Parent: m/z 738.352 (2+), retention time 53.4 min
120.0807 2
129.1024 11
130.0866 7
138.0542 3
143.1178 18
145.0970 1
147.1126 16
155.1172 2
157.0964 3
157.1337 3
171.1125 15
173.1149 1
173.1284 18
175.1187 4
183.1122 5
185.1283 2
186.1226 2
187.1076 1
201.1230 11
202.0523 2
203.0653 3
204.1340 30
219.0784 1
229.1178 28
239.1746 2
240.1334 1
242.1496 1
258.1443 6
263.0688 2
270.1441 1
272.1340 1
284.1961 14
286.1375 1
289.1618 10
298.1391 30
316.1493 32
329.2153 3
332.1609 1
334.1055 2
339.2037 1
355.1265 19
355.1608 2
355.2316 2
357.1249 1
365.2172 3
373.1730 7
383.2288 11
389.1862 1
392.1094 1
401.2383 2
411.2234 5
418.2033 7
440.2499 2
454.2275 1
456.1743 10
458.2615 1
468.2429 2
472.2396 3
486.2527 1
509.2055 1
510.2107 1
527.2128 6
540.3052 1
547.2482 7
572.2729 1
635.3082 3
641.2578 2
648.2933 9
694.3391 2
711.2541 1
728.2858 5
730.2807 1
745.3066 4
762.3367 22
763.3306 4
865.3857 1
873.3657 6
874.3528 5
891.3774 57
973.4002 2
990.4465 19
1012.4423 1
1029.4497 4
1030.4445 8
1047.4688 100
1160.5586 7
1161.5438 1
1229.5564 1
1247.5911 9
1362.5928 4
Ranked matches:
- LDSIGVENTEENR [99%]
Intensity explained: 67%; Cleavages seen: 11 of 12; Species: Chlamydomonas reinhardtii; Observed mass: 1474.689 Da
Fragment annotation: 129.1024 = internal-GV-CO; 143.1178 = internal-IG-CO; 157.0964 = internal-GV; 171.1125 = internal-IG; 175.1187 = y1; 201.1230 = a2; 203.0653 = internal-DS; 229.1178 = b2; 240.1334 = internal-SIG-H2O; 258.1443 = internal-SIG; 272.1340 = y2-NH3; 286.1375 = internal-GVE; 289.1618 = y2; 298.1391 = b3-H2O; 316.1493 = b3; 373.1730 = internal-DSIG; 411.2234 = b4-H2O; 418.2033 = y3; 458.2615 = a5; 468.2429 = b5-H2O; 486.2527 = b5; 547.2482 = y4; 648.2933 = y5; 745.3066 = y6-NH3; 762.3367 = y6; 873.3657 = y7-H2O; 874.3528 = y7-NH3; 891.3774 = y7; 990.4465 = y8; 1029.4497 = y9-H2O; 1030.4445 = y9-NH3; 1047.4688 = y9; 1160.5586 = y10; 1247.5911 = y11

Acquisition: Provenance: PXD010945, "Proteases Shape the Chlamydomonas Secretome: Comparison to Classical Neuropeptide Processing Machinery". Taxonomy: Chlamydomonas reinhardtii. Recorded for this sample: material: soluble secretome of mating gametes; extract: SDS-PAGE gel slice, tryptic digest. The sample was digested using trypsin. Mass spectrometer: Orbitrap Fusion.